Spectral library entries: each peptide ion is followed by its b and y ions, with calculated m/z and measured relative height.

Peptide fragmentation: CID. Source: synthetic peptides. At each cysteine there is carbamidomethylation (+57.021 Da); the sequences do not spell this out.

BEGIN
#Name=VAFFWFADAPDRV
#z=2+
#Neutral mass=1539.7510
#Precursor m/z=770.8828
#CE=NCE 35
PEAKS
x=274.187 y=7 "y2"
x=318.181 y=9 "b3"
x=372.188 y=1 "y7^2"
x=389.214 y=2 "y3"
x=445.722 y=1 "y8^2"
x=465.250 y=8 "b4"
x=486.267 y=100 "y4"
x=538.762 y=5 "y9^2"
x=557.304 y=50 "y5"
x=612.296 y=4 "y10^2"
x=651.329 y=30 "b5"
x=672.331 y=47 "y6"
x=685.830 y=23 "y11^2"
x=712.343 y=37 "b12^2"
x=721.349 y=1 "y12^2"
x=743.368 y=54 "y7"
x=798.397 y=25 "b6"
x=869.434 y=24 "b7"
x=890.437 y=81 "y8"
x=984.461 y=27 "b8"
x=1055.499 y=62 "b9"
x=1076.516 y=55 "y9"
x=1152.551 y=1 "b10"
x=1223.584 y=18 "y10"
x=1267.578 y=1 "b11"
x=1370.653 y=6 "y11"
x=1423.679 y=1 "b12"
x=1441.690 y=1 "y12"
END

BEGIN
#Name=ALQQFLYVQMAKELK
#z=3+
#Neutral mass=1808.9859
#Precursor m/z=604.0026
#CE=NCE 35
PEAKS
x=185.128 y=3 "b2"
x=195.123 y=1 "y3^2"
x=259.171 y=1 "y4^2"
x=260.197 y=2 "y2"
x=313.187 y=2 "b3"
x=360.210 y=1 "y6^2"
x=389.239 y=1 "y3"
x=424.239 y=1 "y7^2"
x=441.246 y=1 "b4"
x=473.773 y=3 "y8^2"
x=517.334 y=1 "y4"
x=555.305 y=4 "y9^2"
x=588.314 y=1 "b5"
x=588.372 y=1 "y5"
x=611.847 y=3 "y10^2"
x=685.381 y=13 "y11^2"
x=701.398 y=1 "b6"
x=711.384 y=1 "b12^2"
x=719.412 y=1 "y6"
x=749.410 y=33 "y12^2"
x=775.905 y=2 "b13^2"
x=813.440 y=100 "y13^2"
x=832.447 y=1 "b14^2"
x=847.471 y=1 "y7"
x=864.461 y=1 "b7"
x=869.982 y=1 "y14^2"
x=946.539 y=1 "y8"
x=963.530 y=1 "b8"
x=1091.588 y=1 "b9"
x=1109.602 y=1 "y9"
x=1222.629 y=1 "b10"
x=1222.686 y=1 "y10"
x=1293.666 y=1 "b11"
x=1421.761 y=1 "b12"
END

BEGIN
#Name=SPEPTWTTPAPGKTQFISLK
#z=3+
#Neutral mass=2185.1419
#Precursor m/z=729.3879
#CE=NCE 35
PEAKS
x=230.660 y=1 "y4^2"
x=260.197 y=1 "y2"
x=304.194 y=1 "y5^2"
x=314.135 y=6 "b3"
x=347.229 y=1 "y3"
x=368.224 y=1 "y6^2"
x=411.187 y=1 "b4"
x=460.313 y=1 "y4"
x=511.306 y=2 "y9^2"
x=512.235 y=2 "b5"
x=559.832 y=14 "y10^2"
x=595.351 y=1 "y11^2"
x=607.381 y=1 "y5"
x=643.877 y=13 "y12^2"
x=694.401 y=11 "y13^2"
x=698.314 y=6 "b6"
x=735.440 y=1 "y6"
x=744.925 y=8 "y14^2"
x=790.391 y=1 "b15^2"
x=799.362 y=1 "b7"
x=836.488 y=3 "y7"
x=837.964 y=7 "y15^2"
x=888.488 y=8 "y16^2"
x=900.410 y=2 "b8"
x=920.467 y=2 "b17^2"
x=937.015 y=100 "y17^2"
x=963.983 y=2 "b18^2"
x=964.583 y=1 "y8"
x=1001.536 y=15 "y18^2"
x=1020.525 y=1 "b19^2"
x=1021.604 y=1 "y9"
x=1050.062 y=2 "y19^2"
x=1068.500 y=3 "b10"
x=1118.657 y=4 "y10"
x=1165.552 y=1 "b11"
x=1189.694 y=1 "y11"
x=1222.574 y=1 "b12"
x=1286.747 y=3 "y12"
x=1350.669 y=1 "b13"
x=1387.794 y=1 "y13"
x=1488.842 y=1 "y14"
END